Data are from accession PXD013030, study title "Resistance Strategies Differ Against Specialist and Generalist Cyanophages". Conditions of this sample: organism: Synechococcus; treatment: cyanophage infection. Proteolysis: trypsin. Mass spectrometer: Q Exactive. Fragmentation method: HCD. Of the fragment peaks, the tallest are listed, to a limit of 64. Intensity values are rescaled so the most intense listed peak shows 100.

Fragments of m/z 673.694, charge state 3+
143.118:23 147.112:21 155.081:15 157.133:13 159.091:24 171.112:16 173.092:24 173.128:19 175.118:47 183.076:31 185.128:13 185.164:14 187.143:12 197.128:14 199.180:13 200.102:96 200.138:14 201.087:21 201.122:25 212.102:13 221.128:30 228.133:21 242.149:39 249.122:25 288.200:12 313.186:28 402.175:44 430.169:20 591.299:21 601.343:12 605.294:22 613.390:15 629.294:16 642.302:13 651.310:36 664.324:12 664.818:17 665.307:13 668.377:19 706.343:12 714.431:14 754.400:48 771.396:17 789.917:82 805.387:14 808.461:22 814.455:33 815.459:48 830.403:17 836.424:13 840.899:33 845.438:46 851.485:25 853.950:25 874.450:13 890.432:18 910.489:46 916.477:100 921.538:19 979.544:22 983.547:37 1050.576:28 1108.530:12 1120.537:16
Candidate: AQLQAGDTALAQHLNQALR - 0.99
PTMs: none | Molecular formula: C85H143N29O28 | Monoisotopic mass: 2018.0657 Da
Matched peaks:
* 175.118 = y1
* 288.200 = y2
* 601.343 = y5
* 714.431 = y6
* 851.485 = y7
* 979.544 = y8
* 1050.576 = y9
* 668.377 = y12^2+
* 754.400 = y14^2+
* 789.917 = y15^2+
* 853.950 = y16^2+
* 910.489 = y17^2+
* 200.102 = b2
* 313.186 = b3
* 845.438 = y16-17^2+
* 183.076 = b2-17